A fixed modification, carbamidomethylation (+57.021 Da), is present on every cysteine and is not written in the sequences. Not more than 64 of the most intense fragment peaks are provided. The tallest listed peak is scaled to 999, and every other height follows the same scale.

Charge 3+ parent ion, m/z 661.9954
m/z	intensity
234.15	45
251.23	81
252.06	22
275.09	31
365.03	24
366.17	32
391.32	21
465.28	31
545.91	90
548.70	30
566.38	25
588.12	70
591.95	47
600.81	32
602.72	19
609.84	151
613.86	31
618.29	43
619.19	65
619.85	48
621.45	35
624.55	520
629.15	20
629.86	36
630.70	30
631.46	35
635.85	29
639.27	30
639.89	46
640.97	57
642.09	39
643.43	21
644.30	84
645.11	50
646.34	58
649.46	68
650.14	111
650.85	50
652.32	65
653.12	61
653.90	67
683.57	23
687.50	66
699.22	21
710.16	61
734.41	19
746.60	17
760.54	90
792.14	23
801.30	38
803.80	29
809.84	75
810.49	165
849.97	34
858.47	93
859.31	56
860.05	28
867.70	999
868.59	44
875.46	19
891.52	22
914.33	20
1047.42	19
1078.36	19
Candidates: unknown

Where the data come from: Origin (species): Mus musculus. Sample details: strain: 4T1; material: extracellular vesicles; treatment: paclitaxel; time: 72 h; medium: EV-depleted medium with 5% FBS. Instrument of acquisition: LTQ Orbitrap Elite. Low-resolution MS/MS; allow 0.5 m/z on fragment masses.